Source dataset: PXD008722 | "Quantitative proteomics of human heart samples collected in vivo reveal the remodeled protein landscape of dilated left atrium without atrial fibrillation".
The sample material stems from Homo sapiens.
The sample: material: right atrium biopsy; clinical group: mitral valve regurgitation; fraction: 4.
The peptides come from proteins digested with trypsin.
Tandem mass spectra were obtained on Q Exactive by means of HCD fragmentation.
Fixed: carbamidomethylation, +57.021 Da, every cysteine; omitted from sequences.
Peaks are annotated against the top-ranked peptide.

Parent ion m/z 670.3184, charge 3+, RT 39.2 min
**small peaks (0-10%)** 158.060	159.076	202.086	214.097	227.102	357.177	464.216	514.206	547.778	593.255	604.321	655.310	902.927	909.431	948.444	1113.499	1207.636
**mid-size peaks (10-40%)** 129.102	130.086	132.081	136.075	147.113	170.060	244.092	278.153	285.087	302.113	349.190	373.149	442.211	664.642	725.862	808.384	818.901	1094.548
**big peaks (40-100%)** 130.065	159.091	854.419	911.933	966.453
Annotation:
y1 +K 147.113
y2 +M 278.153
y3 +A 349.190
y4 +D 464.216
y5 +E 593.255
y7 +SK 808.384
y8 +T 909.431
y9 +G 966.453
y10 +K 1094.548
y10++ 547.778
y11 +L 1207.636
y11++ 604.321
y13++ +NE 725.862
y14++ +W 818.901
y15++ +A 854.419
y16++ +D 911.933
b2 +WD 302.113
b3 +A 373.149
y1-H2O 129.102
y1-NH3 130.086
y9-H2O 948.444
y16-H2O++ 902.927
precursor-NH3+++ 664.642
internal-GT 159.076
internal-NE 244.092
internal-NEL 357.177
Imm-W 159.091
Best match: WDAWNELKGTSKEDAMK 0.99
Mass error: -1.3 ppm; Backbone bonds with an ion: 14 of 16; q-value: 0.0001; Protein match: Acyl-CoA-binding protein (DBI, P07108); Organism: Homo sapiens; Measured neutral mass: 2007.933 Da; Order not fixed by the main ion series: N5-E6, S11-K12